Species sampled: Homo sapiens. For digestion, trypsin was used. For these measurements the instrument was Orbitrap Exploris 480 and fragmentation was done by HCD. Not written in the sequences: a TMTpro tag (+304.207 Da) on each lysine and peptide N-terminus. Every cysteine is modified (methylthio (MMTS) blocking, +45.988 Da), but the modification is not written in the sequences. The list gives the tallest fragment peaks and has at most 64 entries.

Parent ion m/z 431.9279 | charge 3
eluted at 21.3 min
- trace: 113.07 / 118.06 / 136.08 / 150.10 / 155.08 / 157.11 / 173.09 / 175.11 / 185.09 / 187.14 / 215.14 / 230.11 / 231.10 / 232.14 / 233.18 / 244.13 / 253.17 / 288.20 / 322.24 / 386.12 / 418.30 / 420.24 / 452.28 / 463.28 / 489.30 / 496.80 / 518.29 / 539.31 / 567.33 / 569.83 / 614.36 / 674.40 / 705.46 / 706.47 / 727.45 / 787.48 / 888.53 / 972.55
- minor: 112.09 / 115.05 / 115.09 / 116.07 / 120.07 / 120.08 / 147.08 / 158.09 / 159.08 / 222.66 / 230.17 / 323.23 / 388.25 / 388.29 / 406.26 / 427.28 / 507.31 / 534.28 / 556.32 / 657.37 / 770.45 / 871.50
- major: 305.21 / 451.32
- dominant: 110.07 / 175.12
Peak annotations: 175.12 y1, 222.66 y3^2, 674.40 y5, 787.48 y6, 888.53 y7, 406.26 b1, 507.31 b2, 157.11 y1-H2O, 158.09 y1-NH3, 427.28 y3-NH3, 556.32 y4-NH3, 657.37 y5-NH3, 770.45 y6-NH3, 871.50 y7-NH3, 489.30 b2-H2O, 112.09 R-NH3 immonium, 305.21 whole tag
Call: TTLTELRR
Certainty: near certain
PTMs: only the fixed ones
Chemical formula: C49[13C]7H101N15[15N]2O17
Cleavages seen: 5 of 7
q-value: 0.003
Protein match: Keratin, type I cytoskeletal 18 (KRT18, P05783)
Residues: 294-301
Organism: Homo sapiens
Neutral mass: 1292.762 Da
Termini: one end was not made by the enzyme
Order not fixed by the main ion series: T4-E5, L6-R7